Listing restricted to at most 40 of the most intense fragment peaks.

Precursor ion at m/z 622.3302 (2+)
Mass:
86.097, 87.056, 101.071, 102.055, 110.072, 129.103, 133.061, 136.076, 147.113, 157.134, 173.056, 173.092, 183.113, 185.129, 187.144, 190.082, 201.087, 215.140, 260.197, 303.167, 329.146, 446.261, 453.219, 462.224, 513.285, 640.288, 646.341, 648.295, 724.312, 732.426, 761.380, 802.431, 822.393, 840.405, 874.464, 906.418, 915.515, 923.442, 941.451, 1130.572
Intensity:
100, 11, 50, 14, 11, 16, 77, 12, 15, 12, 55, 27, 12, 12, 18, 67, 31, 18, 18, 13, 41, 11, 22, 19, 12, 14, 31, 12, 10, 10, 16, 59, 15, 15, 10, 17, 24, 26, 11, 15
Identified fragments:
147.113 y1+
260.197 y2+
446.261 y4+
646.341 y6+
802.431 y8+
915.515 y9+
201.087 b2+
329.146 b3+
129.103 y1-H2O+
513.285 y10-H2O++
173.092 a2+
86.097 Imm-L/I
101.071 Imm-Q
102.055 Imm-E
Top candidate: AEQLGVAEADIK
How sure: 0.99
Mods: none | Mass error: +0.2 ppm | Explained intensity: 46% | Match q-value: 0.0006 | From protein: Acyl carrier protein (acpP, Q0K8M2) | Taxon: Cupriavidus necator | Neutral mass: 1242.646 Da | Specificity: one end was not made by the enzyme

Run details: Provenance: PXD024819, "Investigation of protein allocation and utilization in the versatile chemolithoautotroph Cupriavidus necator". Derived from Cupriavidus necator H16. Digested with trypsin. Instrument = Q Exactive HF; fragmentation = HCD.